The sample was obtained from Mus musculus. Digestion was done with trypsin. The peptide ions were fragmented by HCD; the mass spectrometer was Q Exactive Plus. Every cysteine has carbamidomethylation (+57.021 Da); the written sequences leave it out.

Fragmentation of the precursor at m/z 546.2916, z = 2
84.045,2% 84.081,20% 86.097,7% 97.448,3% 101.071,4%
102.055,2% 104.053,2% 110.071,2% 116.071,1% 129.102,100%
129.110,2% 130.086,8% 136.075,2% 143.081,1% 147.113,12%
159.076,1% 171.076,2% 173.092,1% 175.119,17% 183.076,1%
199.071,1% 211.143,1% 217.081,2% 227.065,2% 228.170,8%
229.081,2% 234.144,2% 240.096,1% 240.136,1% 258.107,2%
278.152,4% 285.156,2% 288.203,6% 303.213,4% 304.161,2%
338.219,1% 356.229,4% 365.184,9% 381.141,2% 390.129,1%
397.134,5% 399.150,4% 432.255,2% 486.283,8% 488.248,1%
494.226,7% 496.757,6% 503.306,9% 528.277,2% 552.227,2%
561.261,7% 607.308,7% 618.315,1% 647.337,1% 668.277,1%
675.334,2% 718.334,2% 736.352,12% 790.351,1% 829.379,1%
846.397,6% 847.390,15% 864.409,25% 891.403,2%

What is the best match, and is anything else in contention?
VKQELESMK
Estimated probability: 99%

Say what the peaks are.
imm(E-H2O) at 84.045 | imm(K-NH3) at 84.081 | imm(L/I) at 86.097 | imm(Q) at 101.071 | imm(E) at 102.055 | imm(M) at 104.053 | y1-H2O at 129.102 | y1-NH3 at 130.086 | y1 at 147.113 | b2-NH3 at 211.143 | b2 at 228.170 | y2 at 278.152 | y5++ at 304.161 | b3-H2O at 338.219 | b3 at 356.229 | y3 at 365.184 | y8-NH3++ at 488.248 | y4 at 494.226 | y8++ at 496.757 | y5 at 607.308 | y6 at 736.352 | y7-H2O at 846.397 | y7-NH3 at 847.390 | y7 at 864.409

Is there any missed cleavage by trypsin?
The missed-cleavage count is 1, with no cut after K2.

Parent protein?
ELKS/Rab6-interacting/CAST family member 1 (Erc1, Q99MI1), residues 888 to 896.